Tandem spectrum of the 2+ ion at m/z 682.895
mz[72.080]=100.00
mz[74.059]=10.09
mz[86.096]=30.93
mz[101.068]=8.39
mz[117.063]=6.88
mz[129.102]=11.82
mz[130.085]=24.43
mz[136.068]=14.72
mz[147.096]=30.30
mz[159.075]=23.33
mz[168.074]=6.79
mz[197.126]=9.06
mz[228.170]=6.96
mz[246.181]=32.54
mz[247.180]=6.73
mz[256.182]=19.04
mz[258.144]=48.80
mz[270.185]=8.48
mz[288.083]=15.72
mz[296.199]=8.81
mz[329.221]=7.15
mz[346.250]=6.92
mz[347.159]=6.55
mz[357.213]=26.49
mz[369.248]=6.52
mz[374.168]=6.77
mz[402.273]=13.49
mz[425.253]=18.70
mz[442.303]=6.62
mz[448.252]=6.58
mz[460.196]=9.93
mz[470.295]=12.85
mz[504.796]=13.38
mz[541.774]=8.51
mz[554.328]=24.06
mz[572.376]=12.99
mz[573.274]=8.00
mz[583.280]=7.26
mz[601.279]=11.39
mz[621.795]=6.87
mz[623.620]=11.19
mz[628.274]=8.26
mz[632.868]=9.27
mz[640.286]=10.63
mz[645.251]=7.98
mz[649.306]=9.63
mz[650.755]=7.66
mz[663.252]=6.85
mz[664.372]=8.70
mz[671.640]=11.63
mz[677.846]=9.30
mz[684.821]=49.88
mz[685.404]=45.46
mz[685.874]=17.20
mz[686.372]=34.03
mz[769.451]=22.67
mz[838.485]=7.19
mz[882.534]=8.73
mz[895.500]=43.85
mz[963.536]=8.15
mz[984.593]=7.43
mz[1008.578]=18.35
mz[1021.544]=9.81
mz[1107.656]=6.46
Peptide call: TGVVLGHEGIGVVK
Chance of being right: 0.99
Formula: C61H105N17O18
Calculated mass: 1363.7823 Da
Explained intensity: 49%
Cleavages seen: 9 of 13
Protein match: alcohol dehydrogenase (adhP, A0ABR6V3V1)
Location: 52-65
Residues the ladder does not order: T1-G2, G9-I10, G11-V12, V13-K14
Peaks accounted for: {"72.080": "immonium V", "74.059": "a1", "86.096": "immonium L/I", "129.102": "y1-H2O", "130.085": "y1-NH3", "159.075": "b2", "228.170": "y2-H2O", "246.181": "y2", "258.144": "b3", "357.213": "b4", "369.248": "internal GVVL", "402.273": "y4", "442.303": "a5", "448.252": "y9++", "470.295": "b5", "504.796": "y10++", "554.328": "y11++", "572.376": "y6", "664.372": "b7", "838.485": "y8", "895.500": "y9", "963.536": "b10", "1008.578": "y10", "1107.656": "y11"}

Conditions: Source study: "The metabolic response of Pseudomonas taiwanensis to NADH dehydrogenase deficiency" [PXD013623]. Material from Pseudomonas taiwanensis was analysed. The sample: strain: VLB120; material: cells. Digestion of the proteins employed trypsin. Acquisition was done on 6550 iFunnel Q-TOF LC/MS.